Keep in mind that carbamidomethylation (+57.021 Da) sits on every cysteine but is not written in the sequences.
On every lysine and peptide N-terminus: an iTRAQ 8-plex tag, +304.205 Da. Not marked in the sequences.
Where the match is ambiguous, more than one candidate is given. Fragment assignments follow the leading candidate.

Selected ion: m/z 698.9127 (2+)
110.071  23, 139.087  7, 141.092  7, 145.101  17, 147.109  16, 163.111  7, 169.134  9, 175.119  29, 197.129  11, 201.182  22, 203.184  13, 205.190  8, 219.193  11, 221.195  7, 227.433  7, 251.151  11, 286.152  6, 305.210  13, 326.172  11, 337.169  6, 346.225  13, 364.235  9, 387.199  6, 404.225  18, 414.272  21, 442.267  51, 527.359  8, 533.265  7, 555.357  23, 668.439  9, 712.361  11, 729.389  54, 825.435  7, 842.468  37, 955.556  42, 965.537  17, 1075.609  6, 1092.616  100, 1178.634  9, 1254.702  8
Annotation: 175.119 [y1], 404.225 [y3], 533.265 [y4], 729.389 [y6], 842.468 [y7], 955.556 [y8], 442.267 [b1], 555.357 [b2], 668.439 [b3], 286.152 [y2-NH3], 387.199 [y3-NH3], 712.361 [y6-NH3], 414.272 [a1], 527.359 [a2], 169.134 [PV-CO internal], 197.129 [PV internal], 326.172 [PVE internal], 110.071 [immonium H], 305.210 [tag ion]
Sequence: HLLPVETQR
Probability correct: 99%
Molecular formula: C55[13C]7H105N18[15N]O17
Theoretical neutral mass: 1395.8141 Da
Error: -2.3 ppm
Share of listed intensity explained: 56%
Bond coverage: 6 of 8
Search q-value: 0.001
Neutral mass: 1395.811 Da
Order not shown by the fragments: P4-V5, T7-Q8

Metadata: Organism(s): Capra hircus. Protease: trypsin. These spectra were measured on Q Exactive HF.